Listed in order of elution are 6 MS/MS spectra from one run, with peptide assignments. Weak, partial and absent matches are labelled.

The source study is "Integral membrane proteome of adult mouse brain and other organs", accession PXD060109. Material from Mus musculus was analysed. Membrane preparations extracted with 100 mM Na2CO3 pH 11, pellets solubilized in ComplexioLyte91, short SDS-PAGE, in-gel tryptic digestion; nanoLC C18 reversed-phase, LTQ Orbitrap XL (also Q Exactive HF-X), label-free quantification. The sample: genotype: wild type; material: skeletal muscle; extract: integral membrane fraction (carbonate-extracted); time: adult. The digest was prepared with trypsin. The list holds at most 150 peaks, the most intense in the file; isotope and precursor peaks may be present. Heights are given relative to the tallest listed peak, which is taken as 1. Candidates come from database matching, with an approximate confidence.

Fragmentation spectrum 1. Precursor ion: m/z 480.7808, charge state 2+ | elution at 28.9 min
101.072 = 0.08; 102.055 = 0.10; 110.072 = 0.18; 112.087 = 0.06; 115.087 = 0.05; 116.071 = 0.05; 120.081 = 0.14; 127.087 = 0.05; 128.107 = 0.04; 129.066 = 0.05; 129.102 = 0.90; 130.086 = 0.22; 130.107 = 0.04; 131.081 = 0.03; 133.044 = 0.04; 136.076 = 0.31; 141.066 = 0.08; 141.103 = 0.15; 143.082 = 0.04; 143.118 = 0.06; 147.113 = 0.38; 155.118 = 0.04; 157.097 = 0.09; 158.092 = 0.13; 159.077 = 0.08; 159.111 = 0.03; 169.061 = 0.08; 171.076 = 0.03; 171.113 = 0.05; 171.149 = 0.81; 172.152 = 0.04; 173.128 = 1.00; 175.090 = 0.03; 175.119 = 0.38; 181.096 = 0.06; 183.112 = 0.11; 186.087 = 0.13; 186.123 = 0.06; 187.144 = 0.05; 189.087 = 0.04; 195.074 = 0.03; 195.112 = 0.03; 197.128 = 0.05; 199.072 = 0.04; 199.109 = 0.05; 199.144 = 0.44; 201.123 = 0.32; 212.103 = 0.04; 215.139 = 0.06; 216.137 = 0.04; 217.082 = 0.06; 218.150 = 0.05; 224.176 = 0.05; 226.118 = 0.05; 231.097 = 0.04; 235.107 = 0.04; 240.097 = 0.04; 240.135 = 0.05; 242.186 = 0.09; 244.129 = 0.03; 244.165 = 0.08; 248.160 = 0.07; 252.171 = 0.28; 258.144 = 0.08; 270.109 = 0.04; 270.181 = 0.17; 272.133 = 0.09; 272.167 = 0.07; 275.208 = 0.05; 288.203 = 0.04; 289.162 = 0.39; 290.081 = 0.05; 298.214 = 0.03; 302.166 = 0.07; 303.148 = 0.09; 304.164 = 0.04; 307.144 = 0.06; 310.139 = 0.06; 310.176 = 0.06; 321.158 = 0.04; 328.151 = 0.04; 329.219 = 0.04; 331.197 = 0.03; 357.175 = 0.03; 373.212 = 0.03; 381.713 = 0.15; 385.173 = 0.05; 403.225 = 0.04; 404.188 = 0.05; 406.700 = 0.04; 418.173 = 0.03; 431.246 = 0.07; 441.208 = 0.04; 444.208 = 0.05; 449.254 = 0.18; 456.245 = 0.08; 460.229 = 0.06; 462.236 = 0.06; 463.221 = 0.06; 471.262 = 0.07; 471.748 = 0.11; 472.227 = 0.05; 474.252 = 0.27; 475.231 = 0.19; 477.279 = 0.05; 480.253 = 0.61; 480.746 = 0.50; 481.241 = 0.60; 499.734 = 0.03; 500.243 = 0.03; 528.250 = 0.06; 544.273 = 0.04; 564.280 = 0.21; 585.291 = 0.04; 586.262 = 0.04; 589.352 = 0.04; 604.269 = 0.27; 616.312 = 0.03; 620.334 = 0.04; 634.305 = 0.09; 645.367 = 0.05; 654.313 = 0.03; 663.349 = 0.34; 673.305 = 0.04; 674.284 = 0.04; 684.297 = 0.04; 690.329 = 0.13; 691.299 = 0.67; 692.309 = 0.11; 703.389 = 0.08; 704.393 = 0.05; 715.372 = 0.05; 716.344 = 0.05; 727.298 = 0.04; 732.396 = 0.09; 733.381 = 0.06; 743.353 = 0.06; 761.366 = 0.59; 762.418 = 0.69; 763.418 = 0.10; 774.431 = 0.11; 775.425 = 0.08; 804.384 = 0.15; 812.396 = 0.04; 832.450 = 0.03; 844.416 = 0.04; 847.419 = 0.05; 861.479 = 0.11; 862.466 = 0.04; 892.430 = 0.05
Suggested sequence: VVVVDC[Propionamide]KK
P(correct): 90%
Precursor neutral mass: 959.547 Da
Assignments:
129.102: y1-H2O
130.086: y1-NH3
130.107: y1-H2O isotope
147.113: y1
171.149: a2
172.152: a2 isotope
199.144: b2
275.208: y2
298.214: b3
381.713: y6++
418.173: int(DC[Propionamide]K)
431.246: y7++
449.254: y3
564.280: y4
663.349: y5
762.418: y6
763.418: y6 isotope
861.479: y7

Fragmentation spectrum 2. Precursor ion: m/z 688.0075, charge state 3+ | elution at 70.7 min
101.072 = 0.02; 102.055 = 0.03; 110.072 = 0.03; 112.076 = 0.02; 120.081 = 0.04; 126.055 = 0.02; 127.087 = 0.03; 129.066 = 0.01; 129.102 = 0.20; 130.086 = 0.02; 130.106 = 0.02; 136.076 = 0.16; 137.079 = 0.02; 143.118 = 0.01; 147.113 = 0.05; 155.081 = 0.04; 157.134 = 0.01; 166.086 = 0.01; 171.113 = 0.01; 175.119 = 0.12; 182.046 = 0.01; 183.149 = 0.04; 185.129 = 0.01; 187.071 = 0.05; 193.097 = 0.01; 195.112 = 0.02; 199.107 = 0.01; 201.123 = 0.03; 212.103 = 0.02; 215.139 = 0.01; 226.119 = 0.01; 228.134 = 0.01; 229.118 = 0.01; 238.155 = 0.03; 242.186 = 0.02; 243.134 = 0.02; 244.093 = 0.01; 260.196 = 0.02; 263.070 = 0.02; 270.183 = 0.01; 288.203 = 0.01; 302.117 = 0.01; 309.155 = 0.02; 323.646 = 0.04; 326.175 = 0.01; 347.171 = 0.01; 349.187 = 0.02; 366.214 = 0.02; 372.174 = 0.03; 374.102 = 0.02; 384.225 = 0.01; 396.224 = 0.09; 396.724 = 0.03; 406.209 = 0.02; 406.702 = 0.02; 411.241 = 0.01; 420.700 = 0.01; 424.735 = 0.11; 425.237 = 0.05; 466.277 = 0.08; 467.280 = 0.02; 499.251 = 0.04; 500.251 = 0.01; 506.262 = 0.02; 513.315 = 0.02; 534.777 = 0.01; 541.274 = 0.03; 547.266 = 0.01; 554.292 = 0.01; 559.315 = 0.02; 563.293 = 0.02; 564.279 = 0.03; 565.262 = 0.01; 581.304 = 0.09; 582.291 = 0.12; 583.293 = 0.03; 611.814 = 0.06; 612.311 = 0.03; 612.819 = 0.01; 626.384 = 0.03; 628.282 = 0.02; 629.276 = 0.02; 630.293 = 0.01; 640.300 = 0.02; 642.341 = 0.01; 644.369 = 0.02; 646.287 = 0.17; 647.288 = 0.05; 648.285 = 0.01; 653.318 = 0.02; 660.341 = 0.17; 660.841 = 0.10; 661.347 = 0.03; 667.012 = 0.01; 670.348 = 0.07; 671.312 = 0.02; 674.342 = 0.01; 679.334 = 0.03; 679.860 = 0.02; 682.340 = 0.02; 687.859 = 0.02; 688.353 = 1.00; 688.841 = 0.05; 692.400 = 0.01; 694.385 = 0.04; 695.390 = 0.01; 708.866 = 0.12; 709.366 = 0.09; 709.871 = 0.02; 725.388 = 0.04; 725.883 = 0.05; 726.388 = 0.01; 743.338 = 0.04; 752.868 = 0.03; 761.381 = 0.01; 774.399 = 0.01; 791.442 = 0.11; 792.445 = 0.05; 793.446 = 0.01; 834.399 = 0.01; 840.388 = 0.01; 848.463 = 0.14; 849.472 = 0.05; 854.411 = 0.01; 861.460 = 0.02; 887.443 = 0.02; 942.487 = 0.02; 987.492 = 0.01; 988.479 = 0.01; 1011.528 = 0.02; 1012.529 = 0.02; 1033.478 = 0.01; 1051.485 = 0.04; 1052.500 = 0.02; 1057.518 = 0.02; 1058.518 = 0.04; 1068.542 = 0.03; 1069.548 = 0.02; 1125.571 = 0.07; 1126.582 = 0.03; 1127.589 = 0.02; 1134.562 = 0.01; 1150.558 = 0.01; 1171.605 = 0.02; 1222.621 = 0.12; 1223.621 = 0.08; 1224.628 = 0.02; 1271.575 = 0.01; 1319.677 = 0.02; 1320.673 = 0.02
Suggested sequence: [Formyl]-VKQDM[Oxidation]PPPGGYGPIDYKR
P(correct): 90%
Precursor neutral mass: 2061.001 Da
Assignments:
101.072: immonium Q
127.087: int(PG-CO)
136.076: immonium Y
137.079: immonium Y isotope
155.081: int(PG)
175.119: y1
195.112: int(PP)
201.123: int(ID-CO)
212.103: int(PGG)
229.118: int(ID)
238.155: b2-H2O
244.093: int(QD)
263.070: int(DM[Oxidation])
309.155: int(PPGG)
323.646: b5++
349.187: int(PPPG)
366.214: b3-H2O
372.174: b6++
384.225: b3
396.224: y6++
396.724: y6++ isotope
406.209: int(PPPGG)
420.700: b7++
424.735: y7++
425.237: y7++ isotope
466.277: y3
467.280: y3 isotope
499.251: b4
500.251: b4 isotope
506.262: y8++
534.777: y9++
563.293: y10++
564.279: y4-NH3
581.304: y4
582.291: b5-CH4SO
583.293: b5-CH4SO isotope
611.814: y11++
612.311: y11++ isotope
628.282: b5-H2O
646.287: b5
647.288: b5 isotope
648.285: b5 2nd isotope
660.341: y12++
660.841: y12++ isotope
661.347: y12++ 2nd isotope
694.385: y5
695.390: y5 isotope
708.866: y13++
709.366: y13++ isotope
709.871: y13++ 2nd isotope
743.338: b6
791.442: y6
792.445: y6 isotope
793.446: y6 2nd isotope
840.388: b7
848.463: y7
849.472: y7 isotope
987.492: b10-CH4SO
1011.528: y8
1012.529: y8 isotope
1033.478: b10-H2O
1051.485: b10
1068.542: y9
1069.548: y9 isotope
1125.571: y10
1126.582: y10 isotope
1127.589: y10 2nd isotope
1150.558: b11-CH4SO
1222.621: y11
1223.621: y11 isotope
1224.628: y11 2nd isotope
1271.575: b12
1319.677: y12
1320.673: y12 isotope

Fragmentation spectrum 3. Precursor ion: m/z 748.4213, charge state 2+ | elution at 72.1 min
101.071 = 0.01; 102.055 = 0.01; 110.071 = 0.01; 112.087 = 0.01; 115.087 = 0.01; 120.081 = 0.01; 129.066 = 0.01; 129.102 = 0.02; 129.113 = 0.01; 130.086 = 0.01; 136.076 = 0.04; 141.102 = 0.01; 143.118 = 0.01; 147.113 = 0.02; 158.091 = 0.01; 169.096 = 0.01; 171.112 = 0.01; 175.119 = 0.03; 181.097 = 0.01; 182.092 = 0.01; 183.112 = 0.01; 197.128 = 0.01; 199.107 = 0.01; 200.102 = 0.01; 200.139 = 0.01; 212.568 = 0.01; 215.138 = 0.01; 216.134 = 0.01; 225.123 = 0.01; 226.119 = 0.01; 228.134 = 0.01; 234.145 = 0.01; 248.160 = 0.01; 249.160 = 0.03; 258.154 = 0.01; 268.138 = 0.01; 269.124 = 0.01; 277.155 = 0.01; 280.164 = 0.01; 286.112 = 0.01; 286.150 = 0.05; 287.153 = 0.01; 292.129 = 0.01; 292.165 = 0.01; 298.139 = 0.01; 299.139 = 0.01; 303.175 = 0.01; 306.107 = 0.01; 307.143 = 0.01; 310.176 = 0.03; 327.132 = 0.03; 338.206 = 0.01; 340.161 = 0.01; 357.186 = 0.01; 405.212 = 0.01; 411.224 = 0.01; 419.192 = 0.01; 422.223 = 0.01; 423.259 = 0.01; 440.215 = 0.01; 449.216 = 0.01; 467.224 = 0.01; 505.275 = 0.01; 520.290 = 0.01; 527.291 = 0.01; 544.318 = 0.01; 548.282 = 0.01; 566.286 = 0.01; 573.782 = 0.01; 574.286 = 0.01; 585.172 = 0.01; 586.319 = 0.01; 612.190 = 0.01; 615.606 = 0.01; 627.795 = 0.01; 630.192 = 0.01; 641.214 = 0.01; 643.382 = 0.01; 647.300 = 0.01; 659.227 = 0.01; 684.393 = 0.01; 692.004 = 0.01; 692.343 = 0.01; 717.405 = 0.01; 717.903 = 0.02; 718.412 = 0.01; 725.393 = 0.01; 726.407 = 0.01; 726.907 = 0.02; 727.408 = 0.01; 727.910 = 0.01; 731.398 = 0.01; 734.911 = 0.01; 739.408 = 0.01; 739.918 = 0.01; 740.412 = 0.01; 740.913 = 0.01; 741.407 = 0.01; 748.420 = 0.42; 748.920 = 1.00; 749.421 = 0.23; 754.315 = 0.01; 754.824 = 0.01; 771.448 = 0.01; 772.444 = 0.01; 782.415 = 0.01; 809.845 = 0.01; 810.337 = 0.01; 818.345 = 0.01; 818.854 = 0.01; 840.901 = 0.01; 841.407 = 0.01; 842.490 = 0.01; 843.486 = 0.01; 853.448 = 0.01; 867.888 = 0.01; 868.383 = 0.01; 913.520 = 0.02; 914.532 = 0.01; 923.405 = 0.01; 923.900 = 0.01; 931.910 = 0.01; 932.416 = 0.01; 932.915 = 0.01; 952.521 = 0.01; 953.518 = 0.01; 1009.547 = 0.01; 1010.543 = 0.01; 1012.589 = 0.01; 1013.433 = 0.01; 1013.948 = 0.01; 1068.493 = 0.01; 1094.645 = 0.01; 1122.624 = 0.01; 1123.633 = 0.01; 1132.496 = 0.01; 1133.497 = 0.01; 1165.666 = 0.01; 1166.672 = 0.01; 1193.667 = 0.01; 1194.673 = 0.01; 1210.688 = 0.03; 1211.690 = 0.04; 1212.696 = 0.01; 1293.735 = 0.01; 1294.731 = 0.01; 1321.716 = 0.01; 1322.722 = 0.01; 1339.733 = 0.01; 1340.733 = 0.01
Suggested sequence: [Formyl]-TRPTVAAGAVGLAQR
P(correct): 60%
Also possible: T[Formyl]RPTVAAGAVGLAQR, probability 20%
Same sequence; the site is what is uncertain.
Precursor neutral mass: 1494.828 Da
Assignments under the best match:
101.071: immonium Q
102.055: a1
112.087: immonium R-NH3
129.113: immonium R
158.091: y1-NH3
175.119: y1
200.102: int(AAG)
228.134: int(GAV)
258.154: a2
268.138: b2-H2O
269.124: b2-NH3
286.150: b2
287.153: b2 isotope
303.175: y2
357.186: y3-NH3
467.224: b4-NH3
505.275: b11++
527.291: y5-NH3
544.318: y5
566.286: b5-NH3
643.382: y6
725.393: b7
739.408: precursor-H2O++
739.918: precursor-NH3++
748.420: precursor++
771.448: y8
782.415: b8
842.490: y9
843.486: y9 isotope
853.448: b9
913.520: y10
952.521: b10
953.518: b10 isotope
1009.547: b11
1010.543: b11 isotope
1012.589: y11
1122.624: b12
1123.633: b12 isotope
1165.666: a13
1166.672: a13 isotope
1193.667: b13
1194.673: b13 isotope
1210.688: y13
1211.690: y13 isotope
1212.696: y13 2nd isotope
1321.716: b14

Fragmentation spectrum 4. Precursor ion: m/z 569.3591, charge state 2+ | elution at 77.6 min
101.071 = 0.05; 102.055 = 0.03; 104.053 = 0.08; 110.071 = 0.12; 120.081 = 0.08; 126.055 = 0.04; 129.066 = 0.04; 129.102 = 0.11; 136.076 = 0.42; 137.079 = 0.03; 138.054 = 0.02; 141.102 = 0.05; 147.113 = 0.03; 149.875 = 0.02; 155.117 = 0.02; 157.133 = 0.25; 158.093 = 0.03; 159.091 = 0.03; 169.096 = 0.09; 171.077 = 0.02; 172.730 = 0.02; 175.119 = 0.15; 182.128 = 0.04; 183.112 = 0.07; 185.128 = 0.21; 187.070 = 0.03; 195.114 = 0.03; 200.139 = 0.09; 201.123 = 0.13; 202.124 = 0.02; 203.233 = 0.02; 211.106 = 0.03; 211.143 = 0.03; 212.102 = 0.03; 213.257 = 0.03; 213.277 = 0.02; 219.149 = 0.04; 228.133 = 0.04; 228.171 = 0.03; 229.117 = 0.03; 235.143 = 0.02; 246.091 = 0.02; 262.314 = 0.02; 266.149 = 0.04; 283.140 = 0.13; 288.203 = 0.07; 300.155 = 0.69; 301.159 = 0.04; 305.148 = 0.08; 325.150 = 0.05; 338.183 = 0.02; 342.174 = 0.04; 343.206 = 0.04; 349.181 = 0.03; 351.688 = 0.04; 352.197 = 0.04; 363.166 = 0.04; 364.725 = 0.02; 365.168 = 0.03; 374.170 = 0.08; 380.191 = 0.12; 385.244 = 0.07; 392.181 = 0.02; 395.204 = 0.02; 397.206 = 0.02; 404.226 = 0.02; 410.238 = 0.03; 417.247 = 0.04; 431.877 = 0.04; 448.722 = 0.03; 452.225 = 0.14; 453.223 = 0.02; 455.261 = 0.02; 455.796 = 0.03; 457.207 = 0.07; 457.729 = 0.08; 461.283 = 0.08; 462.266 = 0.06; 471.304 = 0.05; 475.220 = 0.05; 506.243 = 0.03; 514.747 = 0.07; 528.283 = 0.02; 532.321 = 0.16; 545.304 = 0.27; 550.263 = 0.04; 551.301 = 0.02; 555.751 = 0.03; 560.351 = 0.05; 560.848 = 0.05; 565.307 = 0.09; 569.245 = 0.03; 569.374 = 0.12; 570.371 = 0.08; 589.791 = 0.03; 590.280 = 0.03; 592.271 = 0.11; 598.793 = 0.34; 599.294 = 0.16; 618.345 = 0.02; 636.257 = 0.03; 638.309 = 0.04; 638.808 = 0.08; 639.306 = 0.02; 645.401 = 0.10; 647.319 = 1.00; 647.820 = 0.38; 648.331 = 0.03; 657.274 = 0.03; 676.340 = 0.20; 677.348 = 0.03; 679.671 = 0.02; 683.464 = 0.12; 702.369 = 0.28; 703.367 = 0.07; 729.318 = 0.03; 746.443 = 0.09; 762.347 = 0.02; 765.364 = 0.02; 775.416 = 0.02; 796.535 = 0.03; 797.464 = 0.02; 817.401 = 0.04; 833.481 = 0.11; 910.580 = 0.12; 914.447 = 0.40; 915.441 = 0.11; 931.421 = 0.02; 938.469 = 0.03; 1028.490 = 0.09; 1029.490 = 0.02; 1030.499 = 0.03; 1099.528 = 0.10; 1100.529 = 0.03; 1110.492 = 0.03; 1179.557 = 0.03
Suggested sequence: QVNILVKPAR
P(correct): 70%
Precursor neutral mass: 1136.704 Da
Assignments:
101.071: a1
158.093: y1-NH3
175.119: y1
200.139: a2
211.106: b2-NH3
228.133: b2
325.150: b3-NH3
342.174: b3
343.206: y3
455.261: b4
455.796: y8++
471.304: y4
560.351: precursor-H2O++
560.848: precursor-H2O++ isotope
683.464: y6
796.535: y7
910.580: y8

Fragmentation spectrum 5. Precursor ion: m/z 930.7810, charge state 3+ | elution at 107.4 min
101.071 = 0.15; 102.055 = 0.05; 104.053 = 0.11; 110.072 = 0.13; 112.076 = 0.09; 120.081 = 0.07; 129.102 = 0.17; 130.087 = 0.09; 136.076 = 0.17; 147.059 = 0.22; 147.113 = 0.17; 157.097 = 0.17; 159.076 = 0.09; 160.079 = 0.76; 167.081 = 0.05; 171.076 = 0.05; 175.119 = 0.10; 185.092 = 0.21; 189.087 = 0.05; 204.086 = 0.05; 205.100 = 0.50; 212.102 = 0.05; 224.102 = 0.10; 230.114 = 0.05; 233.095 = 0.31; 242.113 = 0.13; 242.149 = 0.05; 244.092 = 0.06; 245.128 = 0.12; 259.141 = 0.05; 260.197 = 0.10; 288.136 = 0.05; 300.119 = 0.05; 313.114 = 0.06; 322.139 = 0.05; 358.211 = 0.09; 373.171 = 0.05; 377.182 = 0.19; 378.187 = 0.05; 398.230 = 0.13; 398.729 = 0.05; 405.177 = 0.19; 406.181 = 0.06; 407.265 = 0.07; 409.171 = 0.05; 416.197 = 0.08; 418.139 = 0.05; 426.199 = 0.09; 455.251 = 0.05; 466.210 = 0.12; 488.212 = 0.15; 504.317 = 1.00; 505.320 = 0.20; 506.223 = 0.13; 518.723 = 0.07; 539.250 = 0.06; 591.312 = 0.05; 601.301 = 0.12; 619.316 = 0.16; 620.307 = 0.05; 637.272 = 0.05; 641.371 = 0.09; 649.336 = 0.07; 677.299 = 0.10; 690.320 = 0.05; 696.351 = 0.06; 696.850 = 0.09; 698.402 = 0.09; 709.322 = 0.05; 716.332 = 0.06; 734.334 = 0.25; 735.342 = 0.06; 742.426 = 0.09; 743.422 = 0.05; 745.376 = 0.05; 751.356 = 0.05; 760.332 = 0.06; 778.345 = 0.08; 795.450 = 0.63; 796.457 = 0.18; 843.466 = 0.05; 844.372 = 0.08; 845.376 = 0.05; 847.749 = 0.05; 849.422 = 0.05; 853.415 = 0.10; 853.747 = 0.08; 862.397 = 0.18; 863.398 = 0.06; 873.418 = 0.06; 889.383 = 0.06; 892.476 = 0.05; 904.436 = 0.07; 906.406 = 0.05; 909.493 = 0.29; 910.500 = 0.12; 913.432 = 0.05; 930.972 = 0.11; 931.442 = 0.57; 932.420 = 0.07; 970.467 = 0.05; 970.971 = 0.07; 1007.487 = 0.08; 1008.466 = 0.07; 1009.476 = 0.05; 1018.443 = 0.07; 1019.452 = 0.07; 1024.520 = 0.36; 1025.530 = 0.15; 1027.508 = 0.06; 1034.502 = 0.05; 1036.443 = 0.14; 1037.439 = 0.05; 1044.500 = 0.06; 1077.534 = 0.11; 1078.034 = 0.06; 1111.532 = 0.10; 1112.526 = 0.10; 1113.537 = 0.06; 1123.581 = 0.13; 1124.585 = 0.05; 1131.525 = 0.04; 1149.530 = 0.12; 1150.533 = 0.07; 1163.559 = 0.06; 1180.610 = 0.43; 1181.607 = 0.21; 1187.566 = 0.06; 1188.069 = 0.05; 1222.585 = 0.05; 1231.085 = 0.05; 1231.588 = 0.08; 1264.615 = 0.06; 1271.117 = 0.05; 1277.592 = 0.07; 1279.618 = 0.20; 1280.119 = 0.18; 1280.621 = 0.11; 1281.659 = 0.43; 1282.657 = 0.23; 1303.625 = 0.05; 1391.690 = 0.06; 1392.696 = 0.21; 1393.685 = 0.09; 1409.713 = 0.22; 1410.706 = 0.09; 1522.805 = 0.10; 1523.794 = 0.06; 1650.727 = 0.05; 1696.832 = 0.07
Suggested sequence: MTPSGYTLDQC[Propionamide]IQTGVDNPGHPFIK
P(correct): 85%
Precursor neutral mass: 2789.321 Da
Assignments:
101.071: immonium Q
104.053: immonium M
110.072: immonium H
120.081: immonium F
129.102: y1-H2O
130.087: y1-NH3
136.076: immonium Y
147.113: y1
157.097: int(GV)
159.076: int(TG)
167.081: int(PS-H2O)
185.092: int(PS)
205.100: a2
212.102: int(NP)
224.102: int(PSG-H2O)
230.114: int(QT)
233.095: b2
242.113: int(PSG)
242.149: int(IQ)
244.092: int(DQ)
245.128: int(PF)
260.197: y2
288.136: int(C[Propionamide]I)
322.139: int(GYT)
358.211: int(PFI)
373.171: int(TGVD)
398.230: y7++
398.729: y7++ isotope
405.177: int(PSGY)
406.181: int(NPGH)
407.265: y3
409.171: int(SGYT)
416.197: int(QC[Propionamide]I)
418.139: int(DQC[Propionamide])
426.199: int(VDNP)
455.251: y8++
504.317: y4
505.320: y4 isotope
506.223: int(PSGYT)
641.371: y5
696.351: y13-H2O++
696.850: y13-NH3++
698.402: y6
795.450: y7
796.457: y7 isotope
853.415: y23+++
853.747: y23+++ isotope
904.436: y16-NH3++
909.493: y8
910.500: y8 isotope
970.467: y17++
970.971: y17++ isotope
1007.487: y9-NH3
1024.520: y9
1025.530: y9 isotope
1077.534: y19++
1078.034: y19++ isotope
1123.581: y10
1124.585: y10 isotope
1180.610: y11
1181.607: y11 isotope
1187.566: y21++
1188.069: y21++ isotope
1222.585: y22-NH3++
1231.085: y22++
1231.588: y22++ isotope
1271.117: y23-NH3++
1279.618: y23++
1280.119: y23++ isotope
1280.621: y23++ 2nd isotope
1281.659: y12
1282.657: y12 isotope
1392.696: y13-NH3
1409.713: y13
1410.706: y13 isotope
1522.805: y14
1696.832: y15

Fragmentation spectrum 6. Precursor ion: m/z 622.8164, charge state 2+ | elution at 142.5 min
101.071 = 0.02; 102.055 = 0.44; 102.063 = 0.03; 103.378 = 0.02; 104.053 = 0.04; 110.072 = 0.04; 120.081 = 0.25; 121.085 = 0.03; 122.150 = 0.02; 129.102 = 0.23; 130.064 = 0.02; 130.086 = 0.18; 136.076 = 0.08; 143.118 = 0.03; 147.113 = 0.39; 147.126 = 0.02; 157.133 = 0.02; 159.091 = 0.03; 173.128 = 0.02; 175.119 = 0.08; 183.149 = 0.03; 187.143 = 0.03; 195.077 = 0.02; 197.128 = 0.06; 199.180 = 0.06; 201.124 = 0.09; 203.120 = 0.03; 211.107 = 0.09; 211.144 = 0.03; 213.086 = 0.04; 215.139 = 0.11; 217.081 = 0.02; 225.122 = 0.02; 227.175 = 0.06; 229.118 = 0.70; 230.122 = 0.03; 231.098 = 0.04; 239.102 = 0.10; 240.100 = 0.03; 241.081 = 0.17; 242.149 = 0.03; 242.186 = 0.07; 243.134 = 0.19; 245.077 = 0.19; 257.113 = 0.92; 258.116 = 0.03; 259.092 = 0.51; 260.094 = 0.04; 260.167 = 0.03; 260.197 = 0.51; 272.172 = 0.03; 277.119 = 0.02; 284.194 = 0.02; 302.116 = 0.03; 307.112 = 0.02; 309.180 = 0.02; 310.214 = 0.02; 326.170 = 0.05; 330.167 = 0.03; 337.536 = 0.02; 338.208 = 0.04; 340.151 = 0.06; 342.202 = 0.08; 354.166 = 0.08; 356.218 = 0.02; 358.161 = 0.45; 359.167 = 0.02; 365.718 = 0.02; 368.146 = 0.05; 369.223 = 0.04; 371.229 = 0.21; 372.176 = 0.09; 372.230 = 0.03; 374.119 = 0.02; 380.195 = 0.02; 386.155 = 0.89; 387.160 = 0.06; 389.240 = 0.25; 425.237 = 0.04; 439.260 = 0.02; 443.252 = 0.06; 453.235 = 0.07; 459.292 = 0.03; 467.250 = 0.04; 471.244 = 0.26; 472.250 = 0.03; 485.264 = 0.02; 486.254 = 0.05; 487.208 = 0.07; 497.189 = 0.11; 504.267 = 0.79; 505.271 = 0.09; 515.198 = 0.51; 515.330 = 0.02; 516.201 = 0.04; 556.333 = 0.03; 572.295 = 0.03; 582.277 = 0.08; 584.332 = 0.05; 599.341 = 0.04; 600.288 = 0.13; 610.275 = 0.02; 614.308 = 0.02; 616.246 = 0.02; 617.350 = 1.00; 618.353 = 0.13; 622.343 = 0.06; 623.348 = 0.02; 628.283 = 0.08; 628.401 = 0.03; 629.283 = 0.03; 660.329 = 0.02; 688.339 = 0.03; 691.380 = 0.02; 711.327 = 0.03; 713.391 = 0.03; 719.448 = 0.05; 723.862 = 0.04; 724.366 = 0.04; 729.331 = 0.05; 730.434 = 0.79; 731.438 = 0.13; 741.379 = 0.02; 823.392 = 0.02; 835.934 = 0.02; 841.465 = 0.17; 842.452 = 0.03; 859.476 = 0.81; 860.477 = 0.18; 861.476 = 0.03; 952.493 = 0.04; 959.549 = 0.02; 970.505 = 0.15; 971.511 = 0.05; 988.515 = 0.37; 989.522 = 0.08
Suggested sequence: [Formyl]-DIEEIIDELK
P(correct): 85%
Precursor neutral mass: 1243.618 Da
Assignments:
102.055: immonium E
129.102: y1-H2O
130.086: y1-NH3
147.113: y1
199.180: int(II-CO)
215.139: int(IE-CO)
217.081: int(DE-CO)
225.122: int(IE-H2O)
227.175: int(II)
229.118: a2
230.122: a2 isotope
231.098: int(EE-CO)
239.102: b2-H2O
241.081: int(EE-H2O)
242.186: y2-H2O
243.134: int(IE)
245.077: int(DE)
257.113: b2
258.116: b2 isotope
259.092: int(EE)
260.094: int(EE) isotope
260.197: y2
309.180: y5++
338.208: int(EII-H2O)
342.202: int(IID)
354.166: int(IEE-H2O)
356.218: int(EII)
358.161: a3
359.167: a3 isotope
365.718: y6++
368.146: b3-H2O
371.229: y3-H2O
372.176: int(IEE)
372.230: y3-H2O isotope
386.155: b3
387.160: b3 isotope
389.240: y3
471.244: int(EIID)
472.250: int(EIID) isotope
485.264: int(IEEI)
486.254: y4-H2O
497.189: b4-H2O
504.267: y4
505.271: y4 isotope
515.198: b4
516.201: b4 isotope
599.341: y5-H2O
600.288: a5
610.275: b5-H2O
614.308: precursor-NH3++
617.350: y5
618.353: y5 isotope
628.283: b5
629.283: b5 isotope
730.434: y6
731.438: y6 isotope
841.465: y7-H2O
842.452: y7-NH3
859.476: y7
860.477: y7 isotope
861.476: y7 2nd isotope
970.505: y8-H2O
971.511: y8-H2O isotope
988.515: y8
989.522: y8 isotope